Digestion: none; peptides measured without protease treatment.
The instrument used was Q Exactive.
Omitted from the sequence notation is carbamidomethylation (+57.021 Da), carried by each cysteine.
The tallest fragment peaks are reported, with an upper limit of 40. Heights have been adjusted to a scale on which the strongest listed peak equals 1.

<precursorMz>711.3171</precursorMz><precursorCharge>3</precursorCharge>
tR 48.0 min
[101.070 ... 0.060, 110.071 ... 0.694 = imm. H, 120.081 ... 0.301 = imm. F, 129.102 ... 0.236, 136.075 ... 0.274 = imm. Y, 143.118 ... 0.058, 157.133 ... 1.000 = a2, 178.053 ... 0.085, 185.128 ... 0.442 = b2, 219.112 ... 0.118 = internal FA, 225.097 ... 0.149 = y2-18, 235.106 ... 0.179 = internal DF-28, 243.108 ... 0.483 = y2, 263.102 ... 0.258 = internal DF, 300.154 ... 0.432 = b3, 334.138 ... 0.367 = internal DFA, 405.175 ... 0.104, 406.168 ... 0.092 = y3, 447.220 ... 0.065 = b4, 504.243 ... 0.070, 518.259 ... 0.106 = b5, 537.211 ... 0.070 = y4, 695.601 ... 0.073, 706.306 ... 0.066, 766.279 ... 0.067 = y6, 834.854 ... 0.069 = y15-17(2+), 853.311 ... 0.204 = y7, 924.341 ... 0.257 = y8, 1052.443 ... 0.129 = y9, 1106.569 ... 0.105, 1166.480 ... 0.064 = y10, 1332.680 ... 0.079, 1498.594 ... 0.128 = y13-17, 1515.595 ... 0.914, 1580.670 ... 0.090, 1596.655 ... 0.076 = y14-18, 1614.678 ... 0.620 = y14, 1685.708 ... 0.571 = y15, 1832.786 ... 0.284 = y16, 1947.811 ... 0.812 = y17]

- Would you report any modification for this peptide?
  No, there is none to report.

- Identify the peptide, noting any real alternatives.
  ALDFAVGEYNKASNDMYHS - 99%

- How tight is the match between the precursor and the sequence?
  Against the calculated m/z of 711.3178, the error is -1.0 ppm.